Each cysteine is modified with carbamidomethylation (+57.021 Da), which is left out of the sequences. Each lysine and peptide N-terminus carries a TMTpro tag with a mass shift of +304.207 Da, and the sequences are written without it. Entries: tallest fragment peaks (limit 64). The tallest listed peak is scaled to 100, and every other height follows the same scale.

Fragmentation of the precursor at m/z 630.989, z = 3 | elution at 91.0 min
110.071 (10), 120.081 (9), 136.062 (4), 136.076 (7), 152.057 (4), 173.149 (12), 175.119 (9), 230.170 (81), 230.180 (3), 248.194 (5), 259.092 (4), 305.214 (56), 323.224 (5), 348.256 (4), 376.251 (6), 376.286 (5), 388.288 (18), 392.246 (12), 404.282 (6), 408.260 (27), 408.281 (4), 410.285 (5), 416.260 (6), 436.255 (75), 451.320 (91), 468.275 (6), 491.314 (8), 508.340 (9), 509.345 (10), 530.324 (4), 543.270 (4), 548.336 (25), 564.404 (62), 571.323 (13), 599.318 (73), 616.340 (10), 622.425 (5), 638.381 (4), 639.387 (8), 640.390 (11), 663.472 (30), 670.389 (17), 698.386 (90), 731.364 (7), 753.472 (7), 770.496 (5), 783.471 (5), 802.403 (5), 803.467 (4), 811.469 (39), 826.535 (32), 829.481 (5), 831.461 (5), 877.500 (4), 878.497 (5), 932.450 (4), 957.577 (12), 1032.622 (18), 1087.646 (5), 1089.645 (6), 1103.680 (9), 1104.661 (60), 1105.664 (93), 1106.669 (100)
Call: VSGPWEEADAEAVAR
Probability correct: 0.90
Modifications: only the fixed ones | Elemental formula: C76[13C]7H128N20[15N]2O28 | Calculated mass: 1889.9444 Da | Backbone bonds with an ion: 9 of 14 | Measured neutral mass: 1889.945 Da | Stretches of unproven order: P4-W5, A10-E11, A12-A14
Fragment matches: y1 (175.12); y4 (416.26); y6 (616.34); y7 (731.36); y8 (802.40); b1 (404.28); b2 (491.31); b3 (548.34); b5 (831.46); y6-17 (599.32); b3-18 (530.32); a1 (376.29); a5 (803.47); tag ion (305.21)

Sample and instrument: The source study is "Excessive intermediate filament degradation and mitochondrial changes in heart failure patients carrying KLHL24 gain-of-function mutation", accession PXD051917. Sample origin: Homo sapiens. Digest: trypsin. Acquisition details: instrument Orbitrap Exploris 480, fragmentation HCD.